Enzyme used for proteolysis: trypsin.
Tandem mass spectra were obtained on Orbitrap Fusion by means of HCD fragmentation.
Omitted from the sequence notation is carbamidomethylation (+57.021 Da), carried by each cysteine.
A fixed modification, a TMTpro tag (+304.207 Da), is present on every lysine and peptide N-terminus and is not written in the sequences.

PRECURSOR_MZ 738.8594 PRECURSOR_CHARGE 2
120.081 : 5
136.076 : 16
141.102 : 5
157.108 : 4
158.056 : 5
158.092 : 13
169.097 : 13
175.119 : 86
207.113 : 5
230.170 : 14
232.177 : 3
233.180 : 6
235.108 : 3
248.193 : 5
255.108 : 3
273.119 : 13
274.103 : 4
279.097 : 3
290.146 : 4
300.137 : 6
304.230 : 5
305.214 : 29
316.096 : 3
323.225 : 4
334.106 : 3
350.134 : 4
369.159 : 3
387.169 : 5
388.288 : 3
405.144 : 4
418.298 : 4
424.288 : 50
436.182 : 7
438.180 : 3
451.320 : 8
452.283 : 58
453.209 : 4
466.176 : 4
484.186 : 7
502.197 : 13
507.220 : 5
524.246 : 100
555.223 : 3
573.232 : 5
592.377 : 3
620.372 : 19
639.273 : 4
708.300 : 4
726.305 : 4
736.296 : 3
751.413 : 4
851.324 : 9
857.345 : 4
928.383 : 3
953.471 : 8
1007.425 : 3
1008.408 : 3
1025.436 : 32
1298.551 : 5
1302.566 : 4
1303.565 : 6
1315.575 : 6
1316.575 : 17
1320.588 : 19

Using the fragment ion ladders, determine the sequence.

Since the precursor at m/z 738.8594 has charge 2+, its neutral mass is 1475.704 Da.

y series from the C-terminal end, starting value H2O + H+ (19.018):
y1 175.119: +156.101 = R
y2 290.146: +115.027 = D
y3 453.209: +163.063 = Y
y4 524.246: +71.037 = A
y5 639.273: +115.027 = D
y6 726.305: +87.032 = S
y7 857.345: +131.040 = M
y8 928.383: +71.038 = A
y9 1025.436: +97.053 = P
Gap between the last y ion and the whole peptide (MH+): 451.28 = F with the terminal +304.21

Starting from a proton (1.007), the b series reads from the N-terminus:
b1 452.283: +451.276 = F with the terminal +304.21
b3 620.372: +168.089 = a gap consistent with A + P
b4 751.413: +131.041 = M
b6 953.471: +202.058 = a gap consistent with A + M, or D + S

The spectrum matches FPAMSDAYDR, whose calculated mass is 1475.704 Da.

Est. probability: 0.99
Fragment annotation: 175.119 y(1), 290.146 y(2), 453.209 y(3), 524.246 y(4), 639.273 y(5), 726.305 y(6), 857.345 y(7), 928.383 y(8), 1025.436 y(9), 452.283 b(1), 620.372 b(3), 751.413 b(4), 953.471 b(6), 157.108 y(1)-H2O, 158.092 y(1)-NH3, 273.119 y(2)-NH3, 436.182 y(3)-NH3, 507.220 y(4)-NH3, 708.300 y(6)-H2O, 1007.425 y(9)-H2O, 1008.408 y(9)-NH3, 424.288 a(1), 592.377 a(3), 141.102 int(PA-CO), 169.097 int(PA), 207.113 int(AY-CO), 235.108 int(AY), 274.103 int(SDA), 279.097 int(YD), 300.137 int(PAM), 316.096 int(MSD-H2O), 334.106 int(MSD), 350.134 int(DAY), 387.169 int(PAMS), 405.144 int(AMSD), 502.197 int(PAMSD), 573.232 int(PAMSDA), 120.081 Imm-F, 136.076 Imm-Y, 305.214 cleaved tag